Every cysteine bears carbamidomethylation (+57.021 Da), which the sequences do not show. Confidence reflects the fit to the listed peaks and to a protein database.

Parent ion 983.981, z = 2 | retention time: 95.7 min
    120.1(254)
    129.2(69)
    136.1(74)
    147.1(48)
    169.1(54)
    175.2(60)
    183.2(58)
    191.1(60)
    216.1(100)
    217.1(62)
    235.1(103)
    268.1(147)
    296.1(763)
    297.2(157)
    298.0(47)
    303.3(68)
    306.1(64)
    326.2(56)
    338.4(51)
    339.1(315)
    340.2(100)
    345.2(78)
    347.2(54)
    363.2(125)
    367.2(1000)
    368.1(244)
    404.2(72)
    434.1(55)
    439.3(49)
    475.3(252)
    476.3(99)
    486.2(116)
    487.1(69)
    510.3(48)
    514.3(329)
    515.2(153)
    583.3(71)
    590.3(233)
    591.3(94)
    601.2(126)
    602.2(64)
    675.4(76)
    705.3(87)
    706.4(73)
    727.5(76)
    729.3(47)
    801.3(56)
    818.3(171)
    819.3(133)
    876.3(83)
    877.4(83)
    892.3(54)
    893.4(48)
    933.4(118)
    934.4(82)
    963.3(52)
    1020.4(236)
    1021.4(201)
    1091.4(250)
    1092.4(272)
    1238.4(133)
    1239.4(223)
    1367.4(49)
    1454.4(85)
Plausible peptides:
1) [Glu->pyro-Glu]-ELAAFSQFASDLDDATRK	favoured, 75%
Precursor neutral mass: 1965.947 Da
Interpreted peaks: b4 = 367.2 | b3 = 296.1 | b5 = 514.3 | a4 = 339.1 | imm F = 120.1 | y4 = 475.3 | y10 = 1091.4 | b4 isotope = 368.1 | y9 = 1020.4 | y5 = 590.3 | y7 = 818.3 | b5 isotope = 515.2 | a3 = 268.1 | b6 = 601.2 | y8 = 933.4 | a5 = 486.2 | y4 isotope = 476.3 | y5 isotope = 591.3 | y6 = 705.3 | b8 = 876.3 | y8 isotope = 934.4 | y13 2+ = 727.5 | y3 = 404.2 | b6-H2O = 583.3 | y1-H2O = 129.2 | y2 = 303.3 | b6 isotope = 602.2 | y7-NH3 = 801.3 | y1 = 147.1 | b7 = 729.3

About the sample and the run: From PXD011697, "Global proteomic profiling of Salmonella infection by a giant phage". The origin of the sample is Salmonella phage SPN3US. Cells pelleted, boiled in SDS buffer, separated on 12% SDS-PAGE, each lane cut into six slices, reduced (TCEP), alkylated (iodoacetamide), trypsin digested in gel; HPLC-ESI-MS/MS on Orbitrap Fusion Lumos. Experimental condition: material: cells; medium: M9CA medium with glucose. The sample was digested using trypsin. Which instrument? Orbitrap Fusion Lumos. MS2 resolution: low (0.5 m/z tolerance).